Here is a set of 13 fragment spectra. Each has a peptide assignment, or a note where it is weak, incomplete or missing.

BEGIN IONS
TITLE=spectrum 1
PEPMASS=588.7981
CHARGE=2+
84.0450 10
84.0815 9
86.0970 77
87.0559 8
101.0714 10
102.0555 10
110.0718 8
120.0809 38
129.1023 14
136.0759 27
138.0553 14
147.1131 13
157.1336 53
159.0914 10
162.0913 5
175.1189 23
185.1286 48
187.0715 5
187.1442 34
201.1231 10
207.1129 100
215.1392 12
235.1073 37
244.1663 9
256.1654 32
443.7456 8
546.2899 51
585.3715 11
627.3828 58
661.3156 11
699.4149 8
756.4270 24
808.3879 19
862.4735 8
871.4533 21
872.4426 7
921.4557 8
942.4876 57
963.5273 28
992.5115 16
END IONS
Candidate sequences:
1. SFADEPLLER [99%]
Elemental formula: C52H81N13O18
Monoisotopic mass: 1175.5823 Da
Error: -0.5 ppm
Cleavages seen: 5 of 9
Organism: Sordaria macrospora
Fragment ions:
84.0450: immonium E-H2O
86.0970: immonium L/I
102.0555: immonium E
120.0809: immonium F
175.1189: y(1)
187.0715: int(AD)
207.1129: a(2)
235.1073: b(2)
627.3828: y(5)
756.4270: y(6)
871.4533: y(7)
942.4876: y(8)

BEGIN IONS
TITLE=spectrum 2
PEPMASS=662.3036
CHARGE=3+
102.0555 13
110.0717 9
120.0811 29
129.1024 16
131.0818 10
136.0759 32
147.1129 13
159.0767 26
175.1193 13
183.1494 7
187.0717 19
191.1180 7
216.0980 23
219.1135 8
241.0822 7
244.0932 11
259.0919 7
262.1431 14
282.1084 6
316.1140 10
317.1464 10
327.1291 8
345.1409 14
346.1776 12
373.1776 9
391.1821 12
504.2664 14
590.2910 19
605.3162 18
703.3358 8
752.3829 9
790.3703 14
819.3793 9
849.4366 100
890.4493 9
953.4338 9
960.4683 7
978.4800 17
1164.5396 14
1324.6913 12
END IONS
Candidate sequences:
1. IAEGQFEEQYEAGQETR [90%]
Elemental formula: C84H125N23O33
Monoisotopic mass: 1983.8810 Da
Error: +4.0 ppm
Cleavages seen: 4 of 16
Organism: Sordaria macrospora
Fragment ions:
102.0555: immonium E
120.0811: immonium F
136.0759: immonium Y
175.1193: y(1)
590.2910: y(5)
790.3703: y(7)
953.4338: y(8)

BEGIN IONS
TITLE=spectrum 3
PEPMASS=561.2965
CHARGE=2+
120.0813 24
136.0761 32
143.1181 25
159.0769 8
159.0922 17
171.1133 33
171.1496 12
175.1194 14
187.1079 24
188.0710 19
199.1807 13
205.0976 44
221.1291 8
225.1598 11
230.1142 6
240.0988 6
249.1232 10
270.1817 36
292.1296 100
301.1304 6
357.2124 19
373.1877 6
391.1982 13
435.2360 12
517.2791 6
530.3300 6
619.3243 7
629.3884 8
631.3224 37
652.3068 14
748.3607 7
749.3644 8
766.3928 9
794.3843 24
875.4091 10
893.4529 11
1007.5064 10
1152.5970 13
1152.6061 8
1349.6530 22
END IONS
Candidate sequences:
1. EFTDVEILR [90%]
Elemental formula: C50H80N12O17
Monoisotopic mass: 1120.5764 Da
Error: +1.8 ppm
Cleavages seen: 3 of 8
Organism: Sordaria macrospora
Fragment ions:
120.0813: immonium F
175.1194: y(1)
249.1232: a(2)
530.3300: y(4)
629.3884: y(5)

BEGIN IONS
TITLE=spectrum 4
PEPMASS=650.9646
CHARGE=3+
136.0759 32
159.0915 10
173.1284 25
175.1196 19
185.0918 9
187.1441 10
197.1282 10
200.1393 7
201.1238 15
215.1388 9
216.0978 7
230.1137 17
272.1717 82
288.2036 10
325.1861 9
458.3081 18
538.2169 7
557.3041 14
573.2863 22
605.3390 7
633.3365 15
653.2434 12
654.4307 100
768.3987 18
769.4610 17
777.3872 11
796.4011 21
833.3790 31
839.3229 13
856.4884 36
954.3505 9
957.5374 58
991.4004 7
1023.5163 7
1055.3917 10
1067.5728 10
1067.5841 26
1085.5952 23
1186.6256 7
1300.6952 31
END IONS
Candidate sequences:
1. SLSQFNQGQQPSDFDPR [90%]
Elemental formula: C83H123N25O30
Monoisotopic mass: 1949.8868 Da
Error: -7.6 ppm
Cleavages seen: 4 of 16
Organism: Sordaria macrospora
Fragment ions:
173.1284: a(2)
175.1196: y(1)
201.1238: b(2)
272.1717: y(2)
833.3790: y(7)

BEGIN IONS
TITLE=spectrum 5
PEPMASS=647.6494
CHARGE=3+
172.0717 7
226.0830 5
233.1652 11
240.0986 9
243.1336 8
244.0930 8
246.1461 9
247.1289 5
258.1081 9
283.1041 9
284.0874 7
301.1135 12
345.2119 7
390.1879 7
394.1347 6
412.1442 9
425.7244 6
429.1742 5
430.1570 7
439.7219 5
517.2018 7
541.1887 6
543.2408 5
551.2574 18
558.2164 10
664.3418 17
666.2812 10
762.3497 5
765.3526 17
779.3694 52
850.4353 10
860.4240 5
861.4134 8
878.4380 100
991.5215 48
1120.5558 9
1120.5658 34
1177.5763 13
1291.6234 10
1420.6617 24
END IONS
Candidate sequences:
1. DTIMFRNQGAQVYRNGA [45%]
Fragment ions:
244.0930: y(3)-NH3
439.7219: b(7)^2+
860.4240: b(7)-H2O
861.4134: y(8)-NH3
878.4380: y(8)
1177.5763: y(11)

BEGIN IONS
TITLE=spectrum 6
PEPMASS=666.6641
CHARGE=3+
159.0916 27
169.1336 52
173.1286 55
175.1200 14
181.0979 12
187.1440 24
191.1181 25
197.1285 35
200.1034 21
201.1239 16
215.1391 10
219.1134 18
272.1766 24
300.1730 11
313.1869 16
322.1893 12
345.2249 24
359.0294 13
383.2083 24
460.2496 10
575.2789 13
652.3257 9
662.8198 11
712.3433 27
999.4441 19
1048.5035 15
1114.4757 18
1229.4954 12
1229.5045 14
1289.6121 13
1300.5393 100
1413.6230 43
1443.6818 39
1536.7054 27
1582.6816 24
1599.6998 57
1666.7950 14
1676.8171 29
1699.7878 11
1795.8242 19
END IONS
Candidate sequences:
1. AQLLEPGPGSGGGPGAGFDVSK [90%]
Elemental formula: C87H136N24O30
Monoisotopic mass: 1996.9854 Da
Error: -7.5 ppm
Cleavages seen: 6 of 21
Organism: Sordaria macrospora
Fragment ions:
200.1034: b(2)
313.1869: b(3)
652.3257: y(6)
1048.5035: y(12)
1289.6121: y(15)
1443.6818: y(17)

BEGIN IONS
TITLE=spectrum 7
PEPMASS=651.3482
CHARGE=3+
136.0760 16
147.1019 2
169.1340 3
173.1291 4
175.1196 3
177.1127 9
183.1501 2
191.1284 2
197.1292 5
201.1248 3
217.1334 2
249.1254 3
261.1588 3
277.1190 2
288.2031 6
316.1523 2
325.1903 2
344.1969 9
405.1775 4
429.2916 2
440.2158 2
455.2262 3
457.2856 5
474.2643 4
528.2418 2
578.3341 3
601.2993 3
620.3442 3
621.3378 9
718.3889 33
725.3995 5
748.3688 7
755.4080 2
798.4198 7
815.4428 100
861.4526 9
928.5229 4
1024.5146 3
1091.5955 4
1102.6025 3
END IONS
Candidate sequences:
1. FEQPVFIYIPPFGELR [99%]
Elemental formula: C97H138N20O23
Monoisotopic mass: 1951.0244 Da
Error: -0.8 ppm
Cleavages seen: 12 of 15
Organism: Sordaria macrospora
Fragment ions:
136.0760: immonium Y
169.1340: int(PV-CO)
175.1196: y(1)
197.1292: int(PV)
249.1254: a(2)
261.1588: int(FI)
277.1190: b(2)
288.2031: y(2)
325.1903: int(QPV)
344.1969: int(PVF)
405.1775: b(3)
457.2856: int(PVFI)
474.2643: y(4)
601.2993: b(5)
620.3442: int(PVFIY)
621.3378: y(5)
718.3889: y(6)
748.3688: b(6)
798.4198: y(7)-NH3
815.4428: y(7)
861.4526: b(7)
928.5229: y(8)
1024.5146: b(8)
1091.5955: y(9)

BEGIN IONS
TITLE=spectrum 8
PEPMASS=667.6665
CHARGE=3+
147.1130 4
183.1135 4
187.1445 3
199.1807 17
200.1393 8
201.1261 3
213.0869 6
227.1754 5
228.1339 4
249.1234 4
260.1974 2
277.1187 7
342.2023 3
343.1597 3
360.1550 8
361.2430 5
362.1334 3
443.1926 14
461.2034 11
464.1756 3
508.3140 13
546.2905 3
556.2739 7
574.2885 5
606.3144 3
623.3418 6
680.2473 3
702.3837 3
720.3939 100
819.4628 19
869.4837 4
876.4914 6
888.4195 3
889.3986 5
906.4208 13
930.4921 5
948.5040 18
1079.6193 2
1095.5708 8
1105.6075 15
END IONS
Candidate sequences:
1. LIDTYGNEFEVPDFTIK [99%]
Elemental formula: C93H137N19O30
Monoisotopic mass: 1999.9779 Da
Error: -0.1 ppm
Cleavages seen: 12 of 16
Organism: Sordaria macrospora
Fragment ions:
147.1130: y(1)
199.1807: a(2)
213.0869: int(PD)
227.1754: b(2)
249.1234: int(FT)
260.1974: y(2)
277.1187: int(EF)
342.2023: b(3)
360.1550: int(PDF)
361.2430: y(3)
461.2034: int(PDFT)
464.1756: int(YGNE)
508.3140: y(4)
574.2885: int(PDFTI)
606.3144: b(5)
623.3418: y(5)
702.3837: y(6)-H2O
720.3939: y(6)
819.4628: y(7)
889.3986: b(8)-NH3
906.4208: b(8)
930.4921: y(8)-H2O
948.5040: y(8)
1095.5708: y(9)

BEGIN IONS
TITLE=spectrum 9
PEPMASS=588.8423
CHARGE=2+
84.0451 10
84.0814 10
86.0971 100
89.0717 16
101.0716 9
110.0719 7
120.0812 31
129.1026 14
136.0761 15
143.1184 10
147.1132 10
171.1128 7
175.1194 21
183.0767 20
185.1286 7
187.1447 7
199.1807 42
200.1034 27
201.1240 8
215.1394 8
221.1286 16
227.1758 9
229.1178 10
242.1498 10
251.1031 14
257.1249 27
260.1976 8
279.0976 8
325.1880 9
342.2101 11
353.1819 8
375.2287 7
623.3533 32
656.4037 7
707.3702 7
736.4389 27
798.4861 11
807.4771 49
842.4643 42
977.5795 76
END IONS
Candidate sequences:
1. AQGLAIFTTVR [99%]
Elemental formula: C53H89N15O15
Monoisotopic mass: 1175.6663 Da
Error: +3.2 ppm
Cleavages seen: 6 of 10
Organism: Sordaria macrospora
Fragment ions:
84.0451: immonium Q-NH3
86.0971: immonium L/I
101.0716: immonium Q
120.0812: immonium F
143.1184: int(GL-CO)
171.1128: int(GL)
175.1194: y(1)
183.0767: b(2)-NH3
185.1286: int(LA)
200.1034: b(2)
201.1240: int(TV)
242.1498: int(GLA)
257.1249: b(3)
353.1819: b(4)-NH3
623.3533: y(5)
736.4389: y(6)
807.4771: y(7)
977.5795: y(9)

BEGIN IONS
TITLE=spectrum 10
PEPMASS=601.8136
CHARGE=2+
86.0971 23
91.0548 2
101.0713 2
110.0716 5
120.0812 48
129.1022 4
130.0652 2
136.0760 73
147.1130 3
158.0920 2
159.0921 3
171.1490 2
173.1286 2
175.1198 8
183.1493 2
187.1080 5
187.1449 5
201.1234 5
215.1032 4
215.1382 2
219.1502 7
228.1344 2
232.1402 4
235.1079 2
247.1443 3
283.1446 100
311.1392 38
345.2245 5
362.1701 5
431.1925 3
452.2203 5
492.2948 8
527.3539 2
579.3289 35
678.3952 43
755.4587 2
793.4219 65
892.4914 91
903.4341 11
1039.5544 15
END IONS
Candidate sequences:
1. YFVDVSFLGR [99%]
Elemental formula: C58H83N13O15
Monoisotopic mass: 1201.6132 Da
Error: -0.4 ppm
Cleavages seen: 9 of 9
Organism: Sordaria macrospora
Fragment ions:
86.0971: immonium L/I
120.0812: immonium F
136.0760: immonium Y
158.0920: y(1)-NH3
175.1198: y(1)
187.1080: int(VS)
215.1032: int(VD)
219.1502: int(FV-CO)
232.1402: y(2)
235.1079: int(SF)
247.1443: int(FV)
283.1446: a(2)
311.1392: b(2)
345.2245: y(3)
362.1701: int(FVD)
492.2948: y(4)
579.3289: y(5)
678.3952: y(6)
793.4219: y(7)
892.4914: y(8)
1039.5544: y(9)

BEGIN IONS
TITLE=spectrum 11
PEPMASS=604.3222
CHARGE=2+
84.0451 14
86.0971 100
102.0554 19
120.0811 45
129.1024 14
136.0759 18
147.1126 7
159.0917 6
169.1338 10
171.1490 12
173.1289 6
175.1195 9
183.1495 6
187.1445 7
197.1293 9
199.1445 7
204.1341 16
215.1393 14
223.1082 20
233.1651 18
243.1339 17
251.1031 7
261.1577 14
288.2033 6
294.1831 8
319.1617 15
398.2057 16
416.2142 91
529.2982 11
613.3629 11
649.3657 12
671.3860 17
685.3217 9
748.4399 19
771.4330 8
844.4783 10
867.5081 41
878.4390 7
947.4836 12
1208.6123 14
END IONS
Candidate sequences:
1. FLAESVWDLK [60%]
Fragment ions:
84.0451: immonium E-H2O
86.0971: immonium L/I
102.0554: immonium E
120.0811: immonium F
129.1024: y(1)-H2O
147.1126: y(1)
159.0917: immonium W
233.1651: a(2)
261.1577: b(2)
947.4836: y(8)

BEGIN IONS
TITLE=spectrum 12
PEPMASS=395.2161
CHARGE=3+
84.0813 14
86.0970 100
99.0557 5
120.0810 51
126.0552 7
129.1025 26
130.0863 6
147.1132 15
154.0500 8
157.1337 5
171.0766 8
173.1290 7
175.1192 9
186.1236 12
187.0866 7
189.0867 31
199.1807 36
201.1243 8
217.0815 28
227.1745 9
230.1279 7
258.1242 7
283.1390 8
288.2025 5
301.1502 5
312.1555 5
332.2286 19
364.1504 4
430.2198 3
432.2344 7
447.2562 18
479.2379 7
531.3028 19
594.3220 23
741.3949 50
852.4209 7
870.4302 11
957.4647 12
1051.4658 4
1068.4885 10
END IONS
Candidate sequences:
1. LLSEFFDGKK [99%]
Elemental formula: C56H86N12O16
Monoisotopic mass: 1182.6285 Da
Error: -1.7 ppm
Cleavages seen: 7 of 9
Organism: Sordaria macrospora
Fragment ions:
84.0813: immonium K-NH3
86.0970: immonium L/I
120.0810: immonium F
129.1025: y(1)-H2O
130.0863: y(1)-NH3
147.1132: y(1)
173.1290: int(LS-CO)
186.1236: int(GK)
189.0867: int(SE-CO)
199.1807: a(2)
201.1243: int(LS)
217.0815: int(SE)
227.1745: b(2)
301.1502: int(DGK)
332.2286: y(3)
364.1504: int(SEF)
447.2562: y(4)
479.2379: y(8)^2+
594.3220: y(5)
741.3949: y(6)
852.4209: b(7)
870.4302: y(7)
957.4647: y(8)

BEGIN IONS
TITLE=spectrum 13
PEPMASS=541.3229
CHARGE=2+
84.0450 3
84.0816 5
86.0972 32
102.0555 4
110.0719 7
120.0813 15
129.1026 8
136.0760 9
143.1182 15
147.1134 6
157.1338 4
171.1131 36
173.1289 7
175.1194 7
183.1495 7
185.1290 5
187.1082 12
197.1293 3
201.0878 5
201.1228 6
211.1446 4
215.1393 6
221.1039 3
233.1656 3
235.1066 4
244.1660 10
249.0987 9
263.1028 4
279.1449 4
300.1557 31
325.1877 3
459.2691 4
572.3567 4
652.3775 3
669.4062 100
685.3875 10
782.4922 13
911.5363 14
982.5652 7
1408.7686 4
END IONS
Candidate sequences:
1. VAELPLNLGR [99%]
Elemental formula: C48H84N14O14
Monoisotopic mass: 1080.6291 Da
Error: +1.9 ppm
Cleavages seen: 7 of 9
Organism: Sordaria macrospora
Fragment ions:
84.0450: immonium E-H2O
86.0972: immonium L/I
102.0555: immonium E
143.1182: a(2)
171.1131: b(2)
175.1194: y(1)
183.1495: int(LP-CO)
201.0878: int(AE)
211.1446: int(LP)
300.1557: b(3)
325.1877: int(PLN)
459.2691: y(4)
572.3567: y(5)
652.3775: y(6)-NH3
669.4062: y(6)
782.4922: y(7)
911.5363: y(8)
982.5652: y(9)

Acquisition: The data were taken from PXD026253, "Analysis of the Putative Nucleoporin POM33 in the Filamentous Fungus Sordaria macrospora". The sample was prepared from Sordaria macrospora. Digestion: trypsin. Spectra from Q Exactive HF. These are deconvoluted peaks, so an ion of higher charge, the precursor included, can appear at its 1+ m/z.